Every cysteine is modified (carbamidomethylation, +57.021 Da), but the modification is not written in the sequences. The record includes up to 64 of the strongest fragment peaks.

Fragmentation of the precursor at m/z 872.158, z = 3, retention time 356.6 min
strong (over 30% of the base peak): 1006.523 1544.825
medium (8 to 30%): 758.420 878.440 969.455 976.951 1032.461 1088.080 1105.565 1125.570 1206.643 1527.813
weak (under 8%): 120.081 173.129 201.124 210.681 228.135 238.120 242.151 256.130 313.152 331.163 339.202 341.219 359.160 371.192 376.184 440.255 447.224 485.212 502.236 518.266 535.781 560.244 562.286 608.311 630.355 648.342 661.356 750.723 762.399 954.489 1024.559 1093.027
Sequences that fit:
  VQLVAAFLDLPLQTVPFTVGKDDK, probable
PTMs: none
Formula: C122H196N28O35
Intensity explained: 61%
Bonds covered: 9 of 23
Protein: Elongation factor 1-gamma, putative (BN1205_007630, B9Q2T3)
Position in protein: 15-38
Species: Toxoplasma gondii
Order taken from the database: V1-Q2, A5-L10, P11-Q13, T14-V15, P16-F17, G20-K24
What each peak is:
imm. F 120.081
int. TV-CO 173.129
int. TV 201.124
b2 228.135
int. QL 242.151
int. PLQ 339.202
b3 341.219
y3-H2O 359.160
int. PLQT 440.255
int. AFLD 447.224
y5 562.286
y6 661.356
y7 762.399
y9 1006.523
y20(2+) 1088.080
y11 1206.643
y14-NH3 1527.813
y14 1544.825

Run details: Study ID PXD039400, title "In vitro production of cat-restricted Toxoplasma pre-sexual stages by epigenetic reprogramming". Species in the dataset: Homo sapiens and Toxoplasma gondii RH. Recorded for this sample: strain: RH AP2XII-1 mAID / AP2XI-2 mAID; material: infected human foreskin fibroblast cells; genotype: AP2XII-1 and AP2XI-2 conditional double knockdown (auxin-inducible degron); treatment: indole-3-acetic acid (AP2 depletion); time: 48 h; medium: DMEM with 10% fetal bovine serum. Digestion of the proteins employed trypsin. The instrument used was Q Exactive HF.